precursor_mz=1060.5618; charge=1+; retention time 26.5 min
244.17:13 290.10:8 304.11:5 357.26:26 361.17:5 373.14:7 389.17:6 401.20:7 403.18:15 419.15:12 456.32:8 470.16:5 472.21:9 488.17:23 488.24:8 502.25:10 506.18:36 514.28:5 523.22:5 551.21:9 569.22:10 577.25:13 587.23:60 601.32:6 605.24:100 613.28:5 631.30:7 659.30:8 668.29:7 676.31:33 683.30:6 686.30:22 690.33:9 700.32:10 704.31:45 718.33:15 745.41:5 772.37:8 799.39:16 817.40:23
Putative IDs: {"VSESSDVLPK": "99%"}
Theoretical neutral mass: 1059.5448 Da | Share of listed intensity explained: 66% | Bonds covered: 5 of 9 | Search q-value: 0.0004 | Source protein: Keratin, type II cytoskeletal 8 (KRT8, P05787) | Measured neutral mass: 1059.555 Da
Peak labels:
244.17  y2
290.10  int. SSD
304.11  int. SES
357.26  y3
389.17  int. SSDV
403.18  b4
419.15  int. ESSD
456.32  y4
472.21  b5-H2O
577.25  a6
587.23  b6-H2O
605.24  b6
676.31  a7
686.30  b7-H2O
704.31  b7
745.41  y7
799.39  b8-H2O
817.40  b8

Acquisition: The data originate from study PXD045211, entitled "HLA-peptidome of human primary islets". Sample source (organism): Homo sapiens. The study asks how interferon-alpha changes the HLA class I peptide repertoire presented by pancreatic beta cells, relevant to type 1 diabetes. This dataset holds the validation arm: HLA-I-bound peptides eluted from untreated primary human islet preparations from two non-diabetic donors, each injected twice. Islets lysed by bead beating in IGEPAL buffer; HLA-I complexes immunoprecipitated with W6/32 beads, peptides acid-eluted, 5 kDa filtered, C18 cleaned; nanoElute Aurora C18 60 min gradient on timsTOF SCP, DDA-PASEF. The sample: material: pancreatic islets; clinical group: non-diabetic donor; treatment: none (untreated); extract: HLA class I-bound peptides (W6/32 immunoprecipitation). Protease treatment was omitted before the peptides were measured. MS/MS acquired on timsTOF SCP.